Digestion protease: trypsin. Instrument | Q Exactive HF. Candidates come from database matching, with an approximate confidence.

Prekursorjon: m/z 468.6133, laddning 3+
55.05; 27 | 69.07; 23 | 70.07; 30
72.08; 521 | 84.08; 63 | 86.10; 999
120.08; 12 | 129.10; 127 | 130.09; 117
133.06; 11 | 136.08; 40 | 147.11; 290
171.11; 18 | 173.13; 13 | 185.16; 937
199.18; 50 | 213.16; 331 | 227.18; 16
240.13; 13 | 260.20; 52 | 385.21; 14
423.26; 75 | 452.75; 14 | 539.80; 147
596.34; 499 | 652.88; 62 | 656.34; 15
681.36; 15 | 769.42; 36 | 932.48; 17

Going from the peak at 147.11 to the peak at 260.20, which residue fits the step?
Gap of 113.09 observed, consistent with residue mass 113.08 for leucine or isoleucine (L/I).

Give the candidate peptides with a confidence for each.
VIIGVDRLDYIK
P(correct): 0.99

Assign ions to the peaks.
[(72.08, "immonium V"), (84.08, "immonium K-NH3"), (86.10, "immonium L/I"), (129.10, "y1-H2O"), (130.09, "y1-NH3"), (136.08, "immonium Y"), (147.11, "y1"), (171.11, "int IG"), (185.16, "a2"), (199.18, "int II-CO"), (213.16, "b2"), (227.18, "int II"), (260.20, "y2"), (385.21, "int IGVD"), (423.26, "y3"), (452.75, "y7-H2O^2+"), (539.80, "y9^2+"), (596.34, "y10^2+"), (652.88, "y11^2+")]